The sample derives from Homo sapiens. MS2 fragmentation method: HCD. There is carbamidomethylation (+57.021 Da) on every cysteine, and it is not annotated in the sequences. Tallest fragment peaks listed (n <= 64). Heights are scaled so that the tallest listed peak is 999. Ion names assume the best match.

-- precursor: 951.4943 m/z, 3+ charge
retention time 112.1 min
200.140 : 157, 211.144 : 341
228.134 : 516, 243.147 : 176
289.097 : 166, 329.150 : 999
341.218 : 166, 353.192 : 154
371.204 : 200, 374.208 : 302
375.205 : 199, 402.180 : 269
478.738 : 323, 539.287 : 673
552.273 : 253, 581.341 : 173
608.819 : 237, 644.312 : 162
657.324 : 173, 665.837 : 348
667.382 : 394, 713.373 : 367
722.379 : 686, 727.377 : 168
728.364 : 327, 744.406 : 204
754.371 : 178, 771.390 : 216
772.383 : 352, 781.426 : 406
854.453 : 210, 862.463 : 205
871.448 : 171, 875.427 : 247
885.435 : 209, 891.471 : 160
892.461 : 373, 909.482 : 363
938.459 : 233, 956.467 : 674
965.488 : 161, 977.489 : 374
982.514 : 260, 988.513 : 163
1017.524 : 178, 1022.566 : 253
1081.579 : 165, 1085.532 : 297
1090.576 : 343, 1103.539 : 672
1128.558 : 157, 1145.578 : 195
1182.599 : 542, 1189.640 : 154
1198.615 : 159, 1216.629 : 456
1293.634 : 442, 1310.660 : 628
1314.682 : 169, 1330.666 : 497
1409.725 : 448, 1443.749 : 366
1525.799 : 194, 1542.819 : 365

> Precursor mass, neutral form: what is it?
Evaluating 3 × (m/z − 1.00728) gives 2851.461 Da.

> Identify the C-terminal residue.
Phenylalanine, written F.

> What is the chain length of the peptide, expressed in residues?
It contains 24 residues.

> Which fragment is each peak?
- y2 +YF, 329.15
- y4 +PL, 539.29
- y5 +K, 667.38
- y6 +N, 781.43
- y7 +Q, 909.48
- y8 +I, 1022.57
- y9 +C, 1182.60
- y10 +Q, 1310.66
- y11 +V, 1409.73
- b7, 771.39
- b8 +N, 885.44
- b9 +A, 956.47
- b9++, 478.74
- b10 +F, 1103.54
- b10++, 552.27
- b11 +L, 1216.63
- b11++, 608.82
- b12 +N, 1330.67
- b12++, 665.84
- b13 +L, 1443.75
- b13++, 722.38
- b14 +V, 1542.82
- y7-NH3, 892.46
- y10-NH3, 1293.63
- b9-H2O, 938.46
- b10-H2O, 1085.53
- b11-H2O, 1198.62
- b12-NH3++, 657.32
- b13-H2O++, 713.37
- b14-NH3, 1525.80
- int LN-CO, 200.14
- int PL, 211.14
- int LN, 228.13
- int NK, 243.15
- int QC, 289.10
- int LNL, 341.22
- int QNK, 371.20
- int PLY, 374.21
- int FLN, 375.21
- int QCI, 402.18

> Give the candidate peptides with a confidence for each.
EVKGDLENAFLNLVQCIQNKPLYF (prob. 0.99)

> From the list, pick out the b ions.
b7, b8, b9, b10, b11, b12, b13 and b14.

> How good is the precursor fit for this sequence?
Against the calculated m/z of 951.4932, the error is +1.1 ppm.